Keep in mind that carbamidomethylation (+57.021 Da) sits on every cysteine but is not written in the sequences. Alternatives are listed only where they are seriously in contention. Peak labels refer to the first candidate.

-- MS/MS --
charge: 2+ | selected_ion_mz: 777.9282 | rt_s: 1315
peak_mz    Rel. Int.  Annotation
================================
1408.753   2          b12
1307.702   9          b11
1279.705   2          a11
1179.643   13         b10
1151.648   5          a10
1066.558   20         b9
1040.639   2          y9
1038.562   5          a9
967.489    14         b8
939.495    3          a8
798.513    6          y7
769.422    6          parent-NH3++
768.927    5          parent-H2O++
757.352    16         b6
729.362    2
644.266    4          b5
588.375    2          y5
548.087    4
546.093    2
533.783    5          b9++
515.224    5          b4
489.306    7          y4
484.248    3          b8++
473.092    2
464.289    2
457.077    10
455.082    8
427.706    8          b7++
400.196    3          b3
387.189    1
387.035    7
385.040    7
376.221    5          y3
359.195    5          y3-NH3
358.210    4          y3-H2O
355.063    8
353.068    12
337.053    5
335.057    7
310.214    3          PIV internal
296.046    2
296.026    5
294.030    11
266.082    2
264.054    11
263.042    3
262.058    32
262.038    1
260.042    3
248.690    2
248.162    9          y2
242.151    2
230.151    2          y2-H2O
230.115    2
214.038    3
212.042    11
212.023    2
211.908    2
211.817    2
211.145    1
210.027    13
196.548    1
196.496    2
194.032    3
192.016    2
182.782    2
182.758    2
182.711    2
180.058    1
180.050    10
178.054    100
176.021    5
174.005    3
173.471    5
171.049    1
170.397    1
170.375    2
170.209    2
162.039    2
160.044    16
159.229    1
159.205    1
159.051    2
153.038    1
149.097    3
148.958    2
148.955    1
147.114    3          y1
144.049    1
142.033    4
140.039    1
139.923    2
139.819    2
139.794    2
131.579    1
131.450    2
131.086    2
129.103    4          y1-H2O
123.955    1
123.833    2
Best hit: RQDDEIPIVIQTK
Probability: 0.99
Also possible: none
Mods: none; Share of listed intensity explained: 32%; Bonds covered: 10 of 12; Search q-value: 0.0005; Measured neutral mass: 1553.842 Da; Order not fixed by the main ion series: R1-D3

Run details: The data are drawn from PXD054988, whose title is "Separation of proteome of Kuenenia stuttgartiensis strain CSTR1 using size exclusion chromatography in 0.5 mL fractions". Organism(s): Candidatus Kuenenia stuttgartensis. Experimental condition: run type: fraction series; strain: CSTR1; material: cell extract; extract: size exclusion fraction F17 (0.5 mL); fraction: F17. Peptides were generated by digestion with trypsin. Setup: Orbitrap Fusion, HCD.